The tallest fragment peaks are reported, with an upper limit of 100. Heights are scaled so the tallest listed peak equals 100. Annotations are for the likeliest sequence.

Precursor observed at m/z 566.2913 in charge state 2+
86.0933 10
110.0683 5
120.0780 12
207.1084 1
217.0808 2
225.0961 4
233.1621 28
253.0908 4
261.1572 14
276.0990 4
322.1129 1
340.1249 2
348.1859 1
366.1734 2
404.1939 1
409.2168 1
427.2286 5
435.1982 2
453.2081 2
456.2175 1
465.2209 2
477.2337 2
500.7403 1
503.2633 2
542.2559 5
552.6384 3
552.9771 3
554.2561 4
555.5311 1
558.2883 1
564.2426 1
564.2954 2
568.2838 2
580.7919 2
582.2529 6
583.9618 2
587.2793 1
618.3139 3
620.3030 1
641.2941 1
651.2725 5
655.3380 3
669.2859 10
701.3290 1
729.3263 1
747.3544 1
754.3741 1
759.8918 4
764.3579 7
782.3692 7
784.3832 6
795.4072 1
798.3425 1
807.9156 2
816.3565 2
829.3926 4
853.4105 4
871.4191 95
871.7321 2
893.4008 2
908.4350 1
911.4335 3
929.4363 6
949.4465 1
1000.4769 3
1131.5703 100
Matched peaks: 427.2286 y4; 542.2559 y5; 655.3380 y6; 784.3832 y7; 871.4191 y8; 261.1572 b2; 477.2337 b4; 929.4363 b8; 465.2209 b8²⁺; 409.2168 y4-H2O; 853.4105 y8-H2O; 1000.4769 y9-H2O; 500.7403 y9-H2O²⁺; 911.4335 b8-H2O; 456.2175 b8-H2O²⁺; 233.1621 a2; 1131.5703 precursor; 217.0808 int SE; 225.0961 int HS; 253.0908 int DH; 322.1129 int DHS-H2O; 340.1249 int DHS; 366.1734 int IDH; 453.2081 int IDHS; 120.0780 imm F
Best candidate: IFSEIDHSIA [firm, 99%]
PTMs: none | Molecular formula: C51H78N12O17 | Theoretical neutral mass: 1130.5608 Da | Matched intensity: 73% | Backbone bonds with an ion: 6 of 9 | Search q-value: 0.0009 | Cleavage: one end was not made by the enzyme | Order taken from the database: I1-F2, H7-S8, I9-A10

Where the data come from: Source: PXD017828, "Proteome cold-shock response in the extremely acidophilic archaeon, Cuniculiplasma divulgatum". Sampled organism(s): Cuniculiplasma divulgatum. The sample: strain: S5 (JCM 30642T); material: cells; medium: modified DSMZ medium 88. Proteins were cut into peptides with trypsin.